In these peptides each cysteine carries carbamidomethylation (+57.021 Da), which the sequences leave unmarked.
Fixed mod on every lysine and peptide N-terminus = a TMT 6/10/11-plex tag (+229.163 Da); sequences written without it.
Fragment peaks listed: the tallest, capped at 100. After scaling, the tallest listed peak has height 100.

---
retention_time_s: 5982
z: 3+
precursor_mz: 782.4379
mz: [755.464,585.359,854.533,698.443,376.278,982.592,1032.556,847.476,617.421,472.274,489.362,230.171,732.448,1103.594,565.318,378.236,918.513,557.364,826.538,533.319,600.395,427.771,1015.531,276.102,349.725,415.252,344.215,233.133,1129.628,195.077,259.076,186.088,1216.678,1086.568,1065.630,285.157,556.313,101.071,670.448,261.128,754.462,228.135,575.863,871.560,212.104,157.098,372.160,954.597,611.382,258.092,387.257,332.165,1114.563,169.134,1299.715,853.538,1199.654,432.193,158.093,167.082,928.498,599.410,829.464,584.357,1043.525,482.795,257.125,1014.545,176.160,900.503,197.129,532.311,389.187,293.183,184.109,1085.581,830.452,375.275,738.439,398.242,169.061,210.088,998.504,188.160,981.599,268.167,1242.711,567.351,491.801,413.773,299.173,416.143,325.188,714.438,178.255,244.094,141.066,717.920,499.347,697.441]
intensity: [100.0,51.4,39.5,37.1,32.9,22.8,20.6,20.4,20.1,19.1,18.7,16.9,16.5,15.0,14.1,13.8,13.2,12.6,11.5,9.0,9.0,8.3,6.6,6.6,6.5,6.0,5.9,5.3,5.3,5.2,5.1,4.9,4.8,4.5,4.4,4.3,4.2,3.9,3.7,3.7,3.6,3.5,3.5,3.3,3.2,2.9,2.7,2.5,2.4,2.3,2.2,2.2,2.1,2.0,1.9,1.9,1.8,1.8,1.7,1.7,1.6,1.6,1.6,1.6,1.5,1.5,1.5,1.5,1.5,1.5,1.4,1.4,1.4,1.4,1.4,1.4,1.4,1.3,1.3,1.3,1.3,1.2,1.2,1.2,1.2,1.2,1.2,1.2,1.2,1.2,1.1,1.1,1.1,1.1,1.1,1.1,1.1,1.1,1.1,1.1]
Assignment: NAGLLGVQM(ox)LANADDQLK
Estimated confidence: confident
Modifications: oxidation on M9; Elemental formula: C95[13C]8H175N25[15N]2O32S; Precursor error: +3.9 ppm; Explained intensity: 82%; Order not fixed by the main ion series: none
Ion assignments: 755.46 b6, 585.36 b4, 854.53 b7, 698.44 b5, 376.28 y1, 982.59 b8, 1032.56 y7, 847.48 y5, 617.42 y3, 472.27 b3, 489.36 y2, 230.17 whole tag, 732.45 y4, 1103.59 y8, 918.51 y6, 557.36 a4, 826.54 a7, 600.40 y3-NH3, 1015.53 y7-NH3, 276.10 internal QM(ox), 415.25 b2, 344.22 b1, 233.13 internal M(ox)L-CO, 1129.63 b9, 186.09 internal AN, 1216.68 y9, 1086.57 y8-NH3, 1065.63 b9-CH4SO, 285.16 internal GVQ, 101.07 imm. Q, 670.45 a5, 261.13 internal M(ox)L, 228.14 internal VQ, 157.10 internal GV, 954.60 a8, 387.26 a2, 332.17 internal M(ox)LA, 1299.72 y10-CH4SO, 1199.65 y9-NH3, 432.19 internal GVQM(ox), 158.09 internal AN-CO, 599.41 y3-H2O, 829.46 y5-H2O, 257.13 internal ANA, 1014.55 y7-H2O, 900.50 y6-H2O, 389.19 internal QM(ox)L, 1085.58 y8-H2O, 830.45 y5-NH3, 738.44 b6-NH3, 398.24 internal LGVQ, 1242.71 b10, 567.35 b4-H2O, 299.17 internal LAN, 416.14 internal NADD, 714.44 y4-H2O, 244.09 internal DQ

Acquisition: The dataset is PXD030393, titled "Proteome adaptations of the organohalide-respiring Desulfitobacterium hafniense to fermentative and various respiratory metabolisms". Sample organism: Desulfitobacterium hafniense DCB-2. Recorded for this sample: strain: DCB-2; material: cells; extract: OFF-Gel peptide fraction; fraction: 01. Protease for the digest: trypsin. Spectra were recorded on Orbitrap Fusion Lumos using HCD fragmentation.